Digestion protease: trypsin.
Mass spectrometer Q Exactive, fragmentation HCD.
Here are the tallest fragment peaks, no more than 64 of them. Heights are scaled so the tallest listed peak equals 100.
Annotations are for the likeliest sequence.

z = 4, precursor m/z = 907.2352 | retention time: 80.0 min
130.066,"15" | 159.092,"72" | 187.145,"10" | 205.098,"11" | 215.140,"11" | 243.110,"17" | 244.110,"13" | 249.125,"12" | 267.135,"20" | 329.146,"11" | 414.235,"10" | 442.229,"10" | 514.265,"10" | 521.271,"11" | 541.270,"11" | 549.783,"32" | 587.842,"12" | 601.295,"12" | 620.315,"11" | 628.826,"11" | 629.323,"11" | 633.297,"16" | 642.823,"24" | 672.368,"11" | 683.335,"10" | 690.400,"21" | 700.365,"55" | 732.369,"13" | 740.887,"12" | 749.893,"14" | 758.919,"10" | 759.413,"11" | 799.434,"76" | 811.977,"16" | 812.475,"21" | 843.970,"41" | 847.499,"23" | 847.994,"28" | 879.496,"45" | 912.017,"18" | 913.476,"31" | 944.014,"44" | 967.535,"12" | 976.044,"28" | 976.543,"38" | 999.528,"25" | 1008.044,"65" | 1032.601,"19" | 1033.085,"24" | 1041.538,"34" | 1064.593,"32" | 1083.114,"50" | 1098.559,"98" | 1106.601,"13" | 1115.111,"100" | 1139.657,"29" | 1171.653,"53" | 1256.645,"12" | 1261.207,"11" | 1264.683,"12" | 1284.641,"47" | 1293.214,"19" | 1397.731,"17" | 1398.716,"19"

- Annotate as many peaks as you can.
  159.092 is imm. W | 187.145 is internal-IT-CO | 215.140 is internal-IT | 243.110 is internal-NQ | 244.110 is internal-GW | 249.125 is b4-NH3++ | 329.146 is internal-QEA | 442.229 is internal-LQEA | 514.265 is b4+ | 521.271 is b9++ | 541.270 is b10-NH3++ | 549.783 is b10++ | 587.842 is y10++ | 601.295 is b5+ | 642.823 is b11++ | 672.368 is y18+++ | 683.335 is b6-NH3+ | 690.400 is y6+ | 700.365 is b6+ | 740.887 is b13-H2O++ | 749.893 is b13++ | 758.919 is y13++ | 799.434 is b7+ | 811.977 is y15-CH4SO++ | 812.475 is y15-CH4SO++ isotope | 843.970 is y15++ | 847.499 is y16-CH4SO++ | 847.994 is y16-CH4SO++ isotope | 879.496 is y16++ | 912.017 is y17-CH4SO++ | 913.476 is b8+ | 944.014 is y17++ | 976.044 is y18-CH4SO++ | 976.543 is y18-CH4SO++ isotope | 999.528 is y18-NH3++ | 1008.044 is y18++ | 1041.538 is b9+ | 1064.593 is y19++ | 1083.114 is y20-CH4SO++ | 1098.559 is b10+ | 1106.601 is y20-NH3++ | 1115.111 is y20++ | 1139.657 is y21-CH4SO++ | 1171.653 is y21++ | 1256.645 is a11+ | 1261.207 is y23-CH4SO++ | 1264.683 is y22++ | 1284.641 is b11+ | 1293.214 is y23++ | 1397.731 is b12+

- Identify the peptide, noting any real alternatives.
  RVEESVVNQGWITLQEAGINLDRNTLAAM(+15.99)LIR [high, 99%]